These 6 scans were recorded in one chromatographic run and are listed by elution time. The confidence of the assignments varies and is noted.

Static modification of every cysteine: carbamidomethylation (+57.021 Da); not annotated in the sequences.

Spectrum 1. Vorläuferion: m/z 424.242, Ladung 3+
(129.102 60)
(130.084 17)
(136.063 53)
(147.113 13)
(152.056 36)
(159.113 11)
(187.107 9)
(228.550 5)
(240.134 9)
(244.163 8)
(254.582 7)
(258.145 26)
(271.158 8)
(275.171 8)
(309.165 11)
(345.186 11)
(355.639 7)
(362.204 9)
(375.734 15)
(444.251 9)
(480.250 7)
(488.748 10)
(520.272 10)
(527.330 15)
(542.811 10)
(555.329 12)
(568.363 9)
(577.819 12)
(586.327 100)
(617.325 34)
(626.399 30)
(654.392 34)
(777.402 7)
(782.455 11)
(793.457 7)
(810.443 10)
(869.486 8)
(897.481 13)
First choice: VSTRPLPSASQK
How sure: 0.99
Modifications: none
Fragment matches: 129.102 (y1-H2O), 130.084 (y1-NH3), 147.113 (y1), 159.113 (a2), 187.107 (b2), 258.145 (y2-NH3), 271.158 (b5++), 275.171 (y2), 309.165 (y6++), 345.186 (int(STR)), 362.204 (y3), 520.272 (y5), 542.811 (y10++), 586.327 (y11++), 617.325 (y6), 626.399 (a6), 654.392 (b6)

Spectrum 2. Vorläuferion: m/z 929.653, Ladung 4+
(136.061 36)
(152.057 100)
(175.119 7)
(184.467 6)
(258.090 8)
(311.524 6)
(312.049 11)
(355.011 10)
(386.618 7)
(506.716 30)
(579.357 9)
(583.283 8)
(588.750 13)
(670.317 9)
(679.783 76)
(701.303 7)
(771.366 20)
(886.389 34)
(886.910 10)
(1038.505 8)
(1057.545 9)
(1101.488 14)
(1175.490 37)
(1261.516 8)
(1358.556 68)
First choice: RRS(+79.97)SSDTAAYPAGTTAVGTPGN(+0.98)GTPCSQDTSFSSSR
How sure: 0.85
Modifications: phosphorylation on S3 and deamidation on N22
Fragment matches: 175.119 (y1), 258.090 (int(PC)), 506.716 (b9++), 583.283 (y5), 670.317 (y6), 679.783 (y12++), 771.366 (y7), 886.389 (y8), 886.910 (b17++), 1101.488 (y10), 1175.490 (b10), 1261.516 (y11), 1358.556 (y12)

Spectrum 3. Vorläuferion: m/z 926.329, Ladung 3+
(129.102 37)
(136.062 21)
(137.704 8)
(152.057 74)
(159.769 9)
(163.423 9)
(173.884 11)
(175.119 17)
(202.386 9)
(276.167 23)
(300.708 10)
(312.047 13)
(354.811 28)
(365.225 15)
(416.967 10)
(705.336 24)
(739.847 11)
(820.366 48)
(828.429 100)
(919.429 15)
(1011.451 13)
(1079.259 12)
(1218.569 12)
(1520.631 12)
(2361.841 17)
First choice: KVHPYEDS(+79.97)DS(+79.97)S(+79.97)EDEVDWQDTR
How sure: 0.30
Other candidates: KVHPY(+79.97)EDSDS(+79.97)S(+79.97)EDEVDWQDTR (0.20); KVHPY(+79.97)EDS(+79.97)DSS(+79.97)EDEVDWQDTR (0.20); KVHPY(+79.97)EDS(+79.97)DS(+79.97)SEDEVDWQDTR (0.15)
Same sequence; the site is what is uncertain.
Fragment matches, assuming the first: 175.119 (y1), 276.167 (y2), 365.225 (b3), 705.336 (y5), 820.366 (y6), 919.429 (y7)

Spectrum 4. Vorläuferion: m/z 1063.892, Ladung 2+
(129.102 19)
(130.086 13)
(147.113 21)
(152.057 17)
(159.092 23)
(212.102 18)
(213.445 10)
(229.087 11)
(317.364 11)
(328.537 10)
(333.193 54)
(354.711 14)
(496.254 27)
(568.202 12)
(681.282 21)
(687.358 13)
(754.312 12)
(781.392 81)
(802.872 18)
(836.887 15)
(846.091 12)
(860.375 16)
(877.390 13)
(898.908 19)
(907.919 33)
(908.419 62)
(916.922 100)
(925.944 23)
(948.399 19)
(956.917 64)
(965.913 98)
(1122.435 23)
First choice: AAS(+79.97)DDGS(+79.97)LKSSS(+79.97)PTSYWK
How sure: 0.25
Other candidates: AAS(+79.97)DDGSLKS(+79.97)SS(+79.97)PTSYWK (0.20); AAS(+79.97)DDGSLKSS(+79.97)S(+79.97)PTSYWK (0.10); AAS(+79.97)DDGS(+79.97)LKS(+79.97)SSPTSYWK (0.05)
Same sequence; the site is what is uncertain.
Fragment matches, assuming the first: 129.102 (y1-H2O), 130.086 (y1-NH3), 147.113 (y1), 159.092 (imm(W)), 212.102 (b3-H3PO4), 333.193 (y2), 496.254 (y3), 781.392 (y6), 860.375 (y15-H3PO4++), 948.399 (y7), 1122.435 (y9)

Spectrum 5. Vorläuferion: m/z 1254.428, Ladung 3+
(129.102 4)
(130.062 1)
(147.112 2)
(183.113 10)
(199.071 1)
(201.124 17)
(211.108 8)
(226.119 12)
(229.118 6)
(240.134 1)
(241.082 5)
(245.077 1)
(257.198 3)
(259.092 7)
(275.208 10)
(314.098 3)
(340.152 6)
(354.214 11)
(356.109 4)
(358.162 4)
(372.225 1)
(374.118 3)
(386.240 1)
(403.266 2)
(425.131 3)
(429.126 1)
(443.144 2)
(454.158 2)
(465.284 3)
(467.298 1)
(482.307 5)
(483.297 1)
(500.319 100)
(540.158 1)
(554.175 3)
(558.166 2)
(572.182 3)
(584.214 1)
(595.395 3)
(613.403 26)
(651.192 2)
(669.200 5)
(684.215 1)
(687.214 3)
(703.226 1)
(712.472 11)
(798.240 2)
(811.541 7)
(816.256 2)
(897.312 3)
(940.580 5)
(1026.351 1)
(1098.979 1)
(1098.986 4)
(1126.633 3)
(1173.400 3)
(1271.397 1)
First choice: EVEEDS(+79.97)EDEEMS(+79.97)EDEEDDS(+79.97)S(+79.97)GEEVVIPQKK
How sure: 0.75
Fragment matches: 129.102 (y1-H2O), 147.112 (y1), 201.124 (a2), 211.108 (b2-H2O), 226.119 (int(PQ)), 229.118 (b2), 241.082 (int(EE-H2O)), 245.077 (int(ED)), 257.198 (y2-H2O), 259.092 (int(EE)), 275.208 (y2), 340.152 (b3-H2O), 354.214 (int(PQK)), 356.109 (int(EED-H2O)), 358.162 (b3), 374.118 (int(EED)), 386.240 (y3-NH3), 403.266 (y3), 467.298 (int(IPQK)), 482.307 (y4-H2O), 483.297 (y4-NH3), 500.319 (y4), 584.214 (b5-H2O), 613.403 (y5), 712.472 (y6), 811.541 (y7), 940.580 (y8), 1173.400 (b10-H3PO4), 1271.397 (b10)

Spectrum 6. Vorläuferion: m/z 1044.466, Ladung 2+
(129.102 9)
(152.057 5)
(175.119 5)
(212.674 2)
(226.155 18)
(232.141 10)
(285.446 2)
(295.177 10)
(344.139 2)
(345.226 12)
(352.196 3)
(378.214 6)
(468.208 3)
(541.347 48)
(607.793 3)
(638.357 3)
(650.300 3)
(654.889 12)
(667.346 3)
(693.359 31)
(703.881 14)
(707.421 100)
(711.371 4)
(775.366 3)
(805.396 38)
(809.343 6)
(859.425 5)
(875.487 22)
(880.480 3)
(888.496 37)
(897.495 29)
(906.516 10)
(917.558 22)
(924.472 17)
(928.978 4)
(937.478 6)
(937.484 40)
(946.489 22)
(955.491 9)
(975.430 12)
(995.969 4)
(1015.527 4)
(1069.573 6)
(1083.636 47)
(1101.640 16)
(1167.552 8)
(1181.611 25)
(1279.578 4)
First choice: DLS(+79.97)TSPKPS(+79.97)PIPS(+79.97)PVLGR
How sure: 0.45
Other candidates: DLSTS(+79.97)PKPS(+79.97)PIPS(+79.97)PVLGR (0.20); DLST(+79.97)SPKPS(+79.97)PIPS(+79.97)PVLGR (0.15)
Same sequence; the site is what is uncertain.
Fragment matches, assuming the first: 175.119 (y1), 226.155 (int(PK)), 232.141 (y2), 345.226 (y3), 541.347 (y5), 703.881 (y13-H3PO4++), 707.421 (y7-H3PO4), 711.371 (b7-H3PO4), 805.396 (y7), 809.343 (b7), 917.558 (y9-H3PO4), 975.430 (b9-H3PO4), 1015.527 (y9), 1181.611 (y11-H3PO4), 1279.578 (y11)

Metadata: The sample material stems from Homo sapiens. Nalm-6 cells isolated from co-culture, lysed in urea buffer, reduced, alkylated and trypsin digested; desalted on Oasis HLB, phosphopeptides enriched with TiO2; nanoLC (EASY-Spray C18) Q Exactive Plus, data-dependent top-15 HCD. Sample conditions: strain: Nalm-6; material: leukaemia cells isolated from co-culture; health: acute lymphoblastic leukaemia; medium: RPMI 1640 with 10% FBS; extract: phosphopeptides (TiO2 enrichment). Digest: trypsin.